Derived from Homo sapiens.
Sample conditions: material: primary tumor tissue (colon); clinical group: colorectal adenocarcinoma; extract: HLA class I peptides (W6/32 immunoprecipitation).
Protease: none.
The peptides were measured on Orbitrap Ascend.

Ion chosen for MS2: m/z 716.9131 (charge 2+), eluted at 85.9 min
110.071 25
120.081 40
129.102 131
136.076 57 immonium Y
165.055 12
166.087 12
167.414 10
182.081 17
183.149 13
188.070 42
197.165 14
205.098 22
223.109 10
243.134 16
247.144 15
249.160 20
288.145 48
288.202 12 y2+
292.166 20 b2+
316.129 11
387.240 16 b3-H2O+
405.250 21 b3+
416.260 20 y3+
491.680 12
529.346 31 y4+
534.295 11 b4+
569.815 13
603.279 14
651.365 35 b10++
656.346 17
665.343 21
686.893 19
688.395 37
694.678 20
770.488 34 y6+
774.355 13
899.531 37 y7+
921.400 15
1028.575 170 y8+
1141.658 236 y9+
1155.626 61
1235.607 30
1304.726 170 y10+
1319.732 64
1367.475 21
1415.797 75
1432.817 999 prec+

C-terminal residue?
L/I = leucine or isoleucine.

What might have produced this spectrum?
KYIEEQLLQRI - 99%

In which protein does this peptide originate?
ADP-ribosylation factor-like protein 2-binding protein (ARL2BP, Q9Y2Y0), residues 75 to 85.

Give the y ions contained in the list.
y2, y3, y4, y6, y7, y8, y9 and y10.

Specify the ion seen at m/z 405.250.
m/z 405.250 corresponds to b3+, i.e. the first 3 residues (KYI), charge 1+.

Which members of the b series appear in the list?
b2, b3, b4 and b10.